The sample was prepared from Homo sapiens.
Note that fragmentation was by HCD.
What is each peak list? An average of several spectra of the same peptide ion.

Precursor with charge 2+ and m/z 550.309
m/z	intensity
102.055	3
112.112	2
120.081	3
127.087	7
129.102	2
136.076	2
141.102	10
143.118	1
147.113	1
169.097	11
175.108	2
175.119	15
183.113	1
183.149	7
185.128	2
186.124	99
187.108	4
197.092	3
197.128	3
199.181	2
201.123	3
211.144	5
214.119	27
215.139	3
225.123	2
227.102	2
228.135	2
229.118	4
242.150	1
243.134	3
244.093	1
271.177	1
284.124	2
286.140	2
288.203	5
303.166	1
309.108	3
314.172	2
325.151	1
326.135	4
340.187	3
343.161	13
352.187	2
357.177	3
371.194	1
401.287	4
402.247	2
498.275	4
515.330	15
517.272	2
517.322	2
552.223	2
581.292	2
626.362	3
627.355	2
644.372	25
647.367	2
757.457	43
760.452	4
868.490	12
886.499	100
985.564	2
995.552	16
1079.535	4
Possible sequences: {"NVELENLIR": "99%"}
Assigned peaks: 886.499 (y7), 186.124 (a2), 757.457 (y6), 214.119 (b2), 644.372 (y5), 175.119 (y1), 515.330 (y4), 343.161 (b3), 868.490 (y7-H2O), 288.203 (y2), 229.118 (internal-VE), 401.287 (y3), 326.135 (b3-NH3), 102.055 (E immonium), 201.123 (internal-VE-CO), 215.139 (internal-EL-CO), 626.362 (y5-H2O), 197.092 (b2-NH3), 357.177 (internal-LEN), 243.134 (internal-EL), 228.135 (internal-NL), 627.355 (y5-H2O isotope), 225.123 (internal-EL-H2O), 985.564 (y8), 244.093 (internal-EN), 325.151 (b3-H2O), 271.177 (y2-NH3)